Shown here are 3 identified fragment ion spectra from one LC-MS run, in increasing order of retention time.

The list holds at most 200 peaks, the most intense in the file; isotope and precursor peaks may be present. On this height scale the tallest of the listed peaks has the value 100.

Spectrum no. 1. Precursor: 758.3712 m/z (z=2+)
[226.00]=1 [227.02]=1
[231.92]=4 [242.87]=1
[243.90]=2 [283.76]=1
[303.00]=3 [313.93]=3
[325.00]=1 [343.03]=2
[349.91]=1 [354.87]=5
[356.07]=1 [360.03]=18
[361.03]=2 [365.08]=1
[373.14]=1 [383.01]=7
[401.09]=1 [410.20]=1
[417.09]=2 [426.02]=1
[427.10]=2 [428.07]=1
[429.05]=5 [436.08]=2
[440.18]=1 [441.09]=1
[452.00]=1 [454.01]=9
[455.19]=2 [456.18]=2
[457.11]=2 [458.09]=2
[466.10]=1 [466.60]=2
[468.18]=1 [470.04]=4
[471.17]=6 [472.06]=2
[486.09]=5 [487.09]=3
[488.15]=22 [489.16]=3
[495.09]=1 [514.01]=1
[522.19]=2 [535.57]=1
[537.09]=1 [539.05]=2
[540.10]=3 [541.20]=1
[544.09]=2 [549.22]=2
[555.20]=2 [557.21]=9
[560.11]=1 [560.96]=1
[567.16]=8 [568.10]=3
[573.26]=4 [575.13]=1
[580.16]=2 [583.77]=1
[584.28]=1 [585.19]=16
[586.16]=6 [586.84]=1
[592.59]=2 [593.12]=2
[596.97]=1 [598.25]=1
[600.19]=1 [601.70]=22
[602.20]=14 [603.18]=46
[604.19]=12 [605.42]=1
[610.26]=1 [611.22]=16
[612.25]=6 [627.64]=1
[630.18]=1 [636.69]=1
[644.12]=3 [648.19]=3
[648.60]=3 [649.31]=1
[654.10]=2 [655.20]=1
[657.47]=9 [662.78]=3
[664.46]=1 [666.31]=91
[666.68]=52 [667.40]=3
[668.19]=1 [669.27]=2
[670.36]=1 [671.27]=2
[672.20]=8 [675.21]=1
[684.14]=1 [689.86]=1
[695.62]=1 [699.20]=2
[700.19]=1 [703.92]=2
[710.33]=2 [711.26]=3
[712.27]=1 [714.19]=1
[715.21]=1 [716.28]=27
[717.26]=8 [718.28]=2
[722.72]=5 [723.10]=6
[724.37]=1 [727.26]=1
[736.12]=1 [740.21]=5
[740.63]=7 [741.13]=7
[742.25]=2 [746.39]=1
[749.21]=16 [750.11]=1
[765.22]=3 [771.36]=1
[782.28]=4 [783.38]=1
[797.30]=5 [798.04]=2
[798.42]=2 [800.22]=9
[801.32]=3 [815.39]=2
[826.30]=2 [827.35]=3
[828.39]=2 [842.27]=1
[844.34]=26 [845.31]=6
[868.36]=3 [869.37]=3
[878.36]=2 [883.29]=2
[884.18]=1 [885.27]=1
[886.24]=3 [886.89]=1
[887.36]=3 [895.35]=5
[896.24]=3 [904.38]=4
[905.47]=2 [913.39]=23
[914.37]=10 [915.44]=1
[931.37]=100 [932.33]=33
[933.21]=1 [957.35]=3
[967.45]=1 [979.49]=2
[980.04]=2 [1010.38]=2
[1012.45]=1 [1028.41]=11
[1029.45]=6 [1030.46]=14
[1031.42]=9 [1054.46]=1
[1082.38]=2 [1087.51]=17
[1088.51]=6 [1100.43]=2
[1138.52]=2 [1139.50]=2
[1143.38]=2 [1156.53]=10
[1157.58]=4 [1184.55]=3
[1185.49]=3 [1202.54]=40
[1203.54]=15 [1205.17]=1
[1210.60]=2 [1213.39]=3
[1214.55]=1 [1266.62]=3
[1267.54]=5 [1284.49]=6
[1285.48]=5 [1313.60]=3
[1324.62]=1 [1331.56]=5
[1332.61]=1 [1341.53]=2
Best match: ALEN[Deamidated]GVSQIDQGAGR (99%)
Error: -3.1 ppm
Labelled peaks: 931.37 (y9) | 666.31 (y13++) | 603.18 (y6) | 1202.54 (y12) | 932.33 (y9 13C) | 716.28 (y7) | 844.34 (y8) | 913.39 (b9) | 601.70 (y12++) | 488.15 (y5) | 360.03 (y4) | 1087.51 (y11) | 585.19 (b6) | 749.21 (prec-H2O++) | 1203.54 (y12 13C) | 1030.46 (y10) | 604.19 (y6 13C) | 1028.41 (b10) | 1156.53 (b11) | 800.22 (b8) | 657.47 (y13-H2O++) | 1031.42 (y10 13C) | 557.21 (a6) | 717.26 (y7 13C) | 567.16 (b6-H2O) | 672.20 (b7) | 1029.45 (b10 13C) | 1088.51 (y11 13C) | 1284.49 (b13) | 471.17 (y5-NH3) | 845.31 (y8 13C) | 429.05 (b4) | 1331.56 (y13) | 1267.54 (b13-NH3) | 1285.48 (b13 13C) | 486.09 (b5) | 895.35 (b9-H2O) | 1157.58 (b11 13C) | 782.28 (b8-H2O) | 489.16 (y5 13C) | 827.35 (y8-NH3) | 1184.55 (y12-H2O) | 896.24 (b9-H2O 13C) | 303.00 (y3) | 801.32 (b8 13C) | 1010.38 (b10-H2O) | 472.06 (y5-NH3 13C) | 828.39 (y8-NH3 13C) | 1341.53 (b14) | 1138.52 (b11-H2O) | 361.03 (y4 13C) | 1332.61 (y13 13C) | 783.38 (b8-H2O 13C)

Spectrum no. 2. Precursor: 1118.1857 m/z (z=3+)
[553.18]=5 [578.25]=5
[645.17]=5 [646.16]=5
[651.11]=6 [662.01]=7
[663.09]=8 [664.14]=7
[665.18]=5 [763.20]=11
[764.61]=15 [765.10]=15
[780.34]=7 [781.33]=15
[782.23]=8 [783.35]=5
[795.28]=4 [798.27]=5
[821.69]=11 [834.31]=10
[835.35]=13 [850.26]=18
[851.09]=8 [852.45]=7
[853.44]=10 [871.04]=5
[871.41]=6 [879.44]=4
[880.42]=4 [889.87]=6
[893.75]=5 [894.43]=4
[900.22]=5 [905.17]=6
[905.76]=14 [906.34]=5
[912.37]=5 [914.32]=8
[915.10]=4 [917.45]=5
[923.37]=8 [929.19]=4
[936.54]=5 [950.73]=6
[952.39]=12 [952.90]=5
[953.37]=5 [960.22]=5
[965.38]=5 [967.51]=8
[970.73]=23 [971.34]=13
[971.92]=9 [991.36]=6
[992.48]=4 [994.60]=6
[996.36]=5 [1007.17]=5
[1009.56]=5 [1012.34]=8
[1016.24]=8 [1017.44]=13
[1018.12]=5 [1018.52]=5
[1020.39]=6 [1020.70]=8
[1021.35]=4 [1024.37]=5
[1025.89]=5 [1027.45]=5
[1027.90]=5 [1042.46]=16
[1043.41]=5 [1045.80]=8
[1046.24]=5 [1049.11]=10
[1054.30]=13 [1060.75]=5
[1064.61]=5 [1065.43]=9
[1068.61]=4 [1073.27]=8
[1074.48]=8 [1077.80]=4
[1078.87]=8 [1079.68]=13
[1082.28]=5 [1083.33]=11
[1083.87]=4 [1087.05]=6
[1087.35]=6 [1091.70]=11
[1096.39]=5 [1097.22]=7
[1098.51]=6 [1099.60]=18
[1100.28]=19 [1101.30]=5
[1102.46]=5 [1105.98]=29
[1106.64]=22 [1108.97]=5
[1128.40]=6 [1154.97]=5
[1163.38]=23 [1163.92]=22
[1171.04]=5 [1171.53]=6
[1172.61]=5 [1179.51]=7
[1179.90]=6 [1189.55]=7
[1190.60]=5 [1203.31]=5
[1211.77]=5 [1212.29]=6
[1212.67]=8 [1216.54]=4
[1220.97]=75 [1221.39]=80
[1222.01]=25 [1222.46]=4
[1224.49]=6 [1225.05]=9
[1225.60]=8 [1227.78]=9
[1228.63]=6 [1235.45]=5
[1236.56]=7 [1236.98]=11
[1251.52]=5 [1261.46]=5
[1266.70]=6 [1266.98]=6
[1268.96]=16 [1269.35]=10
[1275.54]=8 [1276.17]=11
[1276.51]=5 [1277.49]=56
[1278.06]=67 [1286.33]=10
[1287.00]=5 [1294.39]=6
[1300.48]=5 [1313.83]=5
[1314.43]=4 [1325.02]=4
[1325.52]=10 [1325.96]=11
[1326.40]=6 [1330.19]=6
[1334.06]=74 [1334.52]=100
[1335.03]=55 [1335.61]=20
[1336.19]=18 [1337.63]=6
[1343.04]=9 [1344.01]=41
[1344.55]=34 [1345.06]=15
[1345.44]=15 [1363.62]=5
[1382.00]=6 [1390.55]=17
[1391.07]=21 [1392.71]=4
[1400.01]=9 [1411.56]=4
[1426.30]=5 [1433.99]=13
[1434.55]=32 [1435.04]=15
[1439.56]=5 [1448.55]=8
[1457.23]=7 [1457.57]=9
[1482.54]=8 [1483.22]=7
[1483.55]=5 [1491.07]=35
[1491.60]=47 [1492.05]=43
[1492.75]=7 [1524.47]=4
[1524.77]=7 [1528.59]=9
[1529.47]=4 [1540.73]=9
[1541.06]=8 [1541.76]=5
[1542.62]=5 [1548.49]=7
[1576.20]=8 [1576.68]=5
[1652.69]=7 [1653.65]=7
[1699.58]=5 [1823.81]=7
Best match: AEAVNSLLIDNGDVLQGNPMGDYMAYQHGMK at M+1 (98%)
Labelled peaks: 1334.52 (y24++) | 1221.39 (y22++) | 1278.06 (y23++) | 1491.60 (y27++) | 1434.55 (y26++) | 1163.38 (y21++) | 1106.64 (y20++) | 1391.07 (y25++) | 850.26 (y15++) | 781.33 (b8-NH3) | 765.10 (y13++) | 971.34 (y17++) | 763.20 (b15++ or y6) | 1286.33 (b25-H2O++) | 834.31 (y7) | 1528.59 (y13) | 1540.73 (y28++) | 914.32 (y16++) | 782.23 (b8-NH3 13C) | 1524.77 (b15) | 1128.40 (y9) | 1300.48 (y11) | 965.38 (y8) | 1529.47 (y13 13C)

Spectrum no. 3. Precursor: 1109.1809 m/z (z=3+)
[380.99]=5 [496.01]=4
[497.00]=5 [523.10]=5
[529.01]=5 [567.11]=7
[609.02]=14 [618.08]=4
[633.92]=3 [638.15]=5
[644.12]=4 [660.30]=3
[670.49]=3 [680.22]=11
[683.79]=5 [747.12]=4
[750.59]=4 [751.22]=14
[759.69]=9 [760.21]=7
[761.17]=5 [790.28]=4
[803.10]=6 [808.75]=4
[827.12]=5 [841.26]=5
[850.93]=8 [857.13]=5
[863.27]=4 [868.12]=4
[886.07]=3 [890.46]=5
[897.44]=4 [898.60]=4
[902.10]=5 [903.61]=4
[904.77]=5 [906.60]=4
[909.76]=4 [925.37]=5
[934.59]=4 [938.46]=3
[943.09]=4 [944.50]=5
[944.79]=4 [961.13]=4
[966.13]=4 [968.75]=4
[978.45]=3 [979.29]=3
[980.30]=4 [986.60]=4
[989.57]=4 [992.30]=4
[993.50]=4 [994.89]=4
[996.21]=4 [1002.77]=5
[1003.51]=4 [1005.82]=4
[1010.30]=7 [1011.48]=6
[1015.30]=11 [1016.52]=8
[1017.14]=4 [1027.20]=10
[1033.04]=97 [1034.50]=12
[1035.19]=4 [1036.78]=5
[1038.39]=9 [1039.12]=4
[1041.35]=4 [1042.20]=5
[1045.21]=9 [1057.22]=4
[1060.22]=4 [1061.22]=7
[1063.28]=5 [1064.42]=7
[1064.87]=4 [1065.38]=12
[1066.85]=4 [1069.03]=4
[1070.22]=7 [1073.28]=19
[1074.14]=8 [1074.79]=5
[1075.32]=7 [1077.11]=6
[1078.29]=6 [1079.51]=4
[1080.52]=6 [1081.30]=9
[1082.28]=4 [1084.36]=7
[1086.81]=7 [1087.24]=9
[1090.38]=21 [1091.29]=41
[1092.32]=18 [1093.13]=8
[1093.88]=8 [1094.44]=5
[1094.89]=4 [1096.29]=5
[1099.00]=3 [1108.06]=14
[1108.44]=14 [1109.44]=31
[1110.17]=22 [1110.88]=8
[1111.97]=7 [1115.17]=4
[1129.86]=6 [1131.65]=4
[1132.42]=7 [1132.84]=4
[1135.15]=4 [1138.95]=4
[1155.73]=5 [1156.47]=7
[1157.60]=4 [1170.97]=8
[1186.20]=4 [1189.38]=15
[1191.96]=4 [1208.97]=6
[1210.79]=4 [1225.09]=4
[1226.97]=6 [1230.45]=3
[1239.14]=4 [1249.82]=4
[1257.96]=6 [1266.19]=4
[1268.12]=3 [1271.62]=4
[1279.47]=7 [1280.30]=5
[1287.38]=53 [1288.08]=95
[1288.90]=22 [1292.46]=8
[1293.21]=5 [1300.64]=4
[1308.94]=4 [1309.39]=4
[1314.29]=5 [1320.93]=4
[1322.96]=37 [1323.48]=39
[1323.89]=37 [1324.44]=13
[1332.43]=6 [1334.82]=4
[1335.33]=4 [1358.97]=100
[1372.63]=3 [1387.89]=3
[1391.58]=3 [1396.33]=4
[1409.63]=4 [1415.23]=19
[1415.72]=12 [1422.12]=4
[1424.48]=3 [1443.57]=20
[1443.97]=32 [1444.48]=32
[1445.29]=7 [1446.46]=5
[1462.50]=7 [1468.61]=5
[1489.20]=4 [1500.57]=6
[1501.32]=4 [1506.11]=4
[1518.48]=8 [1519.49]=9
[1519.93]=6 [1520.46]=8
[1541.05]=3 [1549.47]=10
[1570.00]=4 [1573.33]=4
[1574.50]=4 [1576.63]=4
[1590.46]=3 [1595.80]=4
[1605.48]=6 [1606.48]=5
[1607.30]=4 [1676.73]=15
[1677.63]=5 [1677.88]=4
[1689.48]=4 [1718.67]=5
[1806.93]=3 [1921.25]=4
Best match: LDPLGIAAPVDDYHELSPENYGFTAADYDR at M+1 (85%) / another sequence or form (15%)
Labelled peaks: 1358.97 (y24++) | 1033.04 (y28+++) | 1287.38 (y22++) | 1323.48 (y23++) | 1443.97 (y26++) | 1415.23 (y25++) | 1189.38 (y20++) | 1034.50 (a11) | 1015.30 (y9) | 680.22 (b7) | 759.69 (y13++) | 1292.46 (y11) | 1718.67 (y15) | 1806.93 (b17)

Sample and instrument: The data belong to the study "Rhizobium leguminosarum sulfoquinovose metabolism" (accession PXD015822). Sample from Rhizobium cf. leguminosarum. Whole-cell lysates in SDS buffer, acetone precipitation, urea/thiourea resuspension, TCEP reduction, chloroacetamide alkylation, overnight trypsin digestion, C18 StageTip cleanup; label-free DDA on LTQ Orbitrap Elite. Sample details: material: whole cell lysate; treatment: sulfoquinovose. Digest: trypsin. Acquisition details: instrument LTQ Orbitrap Elite, fragmentation CID. Expect fragment mass errors of up to 0.5 m/z.